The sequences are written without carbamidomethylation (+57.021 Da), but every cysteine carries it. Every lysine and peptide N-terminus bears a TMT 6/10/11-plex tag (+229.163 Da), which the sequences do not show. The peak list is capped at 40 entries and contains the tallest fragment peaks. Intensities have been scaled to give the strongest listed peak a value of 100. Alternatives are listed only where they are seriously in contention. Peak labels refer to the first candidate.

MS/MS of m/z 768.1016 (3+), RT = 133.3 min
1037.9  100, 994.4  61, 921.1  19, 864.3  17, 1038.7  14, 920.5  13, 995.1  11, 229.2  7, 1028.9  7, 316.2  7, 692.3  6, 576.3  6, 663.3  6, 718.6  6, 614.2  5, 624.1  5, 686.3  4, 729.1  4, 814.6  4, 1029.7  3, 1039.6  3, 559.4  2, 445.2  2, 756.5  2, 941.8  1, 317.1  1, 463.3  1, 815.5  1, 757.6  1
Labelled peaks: 229.2: y2 +PI, 316.2: y3 +S, 463.3: y4 +F, 576.3: y5 +L, 624.1: b6^2+, 729.1: b8^2+ +PL, 814.6: b10^2+ +GN, 864.3: b11^2+ +V, 920.5: b12^2+ +L, 994.4: b13^2+ +F, 1037.9: b14^2+ +S, 614.2: b3-NH3
Proposed sequence: QLCEKEPLGNVLFSPI
Estimated confidence: very high
Modifications: only the fixed ones
Chemical formula: C99[13C]8H174N22[15N]2O29S
Calculated monoisotopic mass: 2301.2808 Da
Cleavages seen: 7 of 15
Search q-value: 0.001
Organism: Homo sapiens
Cleavage: one end was not made by the enzyme

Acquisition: The sample material stems from Homo sapiens. Experimental condition: fraction: 18. The protein sample was treated with trypsin for digestion. Acquired on Orbitrap Fusion Lumos with CID. Low-resolution MS/MS; allow 0.5 m/z on fragment masses.